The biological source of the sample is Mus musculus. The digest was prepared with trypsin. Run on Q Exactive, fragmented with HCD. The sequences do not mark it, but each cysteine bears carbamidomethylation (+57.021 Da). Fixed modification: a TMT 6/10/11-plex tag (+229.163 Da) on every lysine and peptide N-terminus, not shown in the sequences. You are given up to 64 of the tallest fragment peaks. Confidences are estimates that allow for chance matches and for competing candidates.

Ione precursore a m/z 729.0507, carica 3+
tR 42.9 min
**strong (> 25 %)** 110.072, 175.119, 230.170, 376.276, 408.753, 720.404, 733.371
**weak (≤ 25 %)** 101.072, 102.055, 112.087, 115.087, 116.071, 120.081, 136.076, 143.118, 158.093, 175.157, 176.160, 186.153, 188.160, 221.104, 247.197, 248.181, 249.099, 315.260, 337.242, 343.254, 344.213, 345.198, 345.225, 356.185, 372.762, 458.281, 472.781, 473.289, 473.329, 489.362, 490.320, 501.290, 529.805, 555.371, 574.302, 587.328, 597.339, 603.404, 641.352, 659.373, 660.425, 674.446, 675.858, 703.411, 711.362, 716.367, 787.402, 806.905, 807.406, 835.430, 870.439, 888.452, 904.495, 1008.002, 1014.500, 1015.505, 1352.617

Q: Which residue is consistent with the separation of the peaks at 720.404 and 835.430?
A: Observed 115.026, residue mass 115.027, matched to aspartate (D).

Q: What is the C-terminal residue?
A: R, that is, arginine.

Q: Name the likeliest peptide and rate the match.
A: {"NKDQGGYEDFVEGLR": "confident, 99%"}

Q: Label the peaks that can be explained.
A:
101.072 imm. Q
102.055 imm. E
112.087 imm. R-NH3
120.081 imm. F
136.076 imm. Y
158.093 y1-NH3
175.119 y1
230.170 tag ion
344.213 b1
345.225 y3
408.753 b3^2
472.781 b4^2
501.290 b5^2
529.805 b6^2
675.858 b8^2
720.404 y6
733.371 b9^2
806.905 b10^2
807.406 b10^2 13C
835.430 y7
1352.617 y12-NH3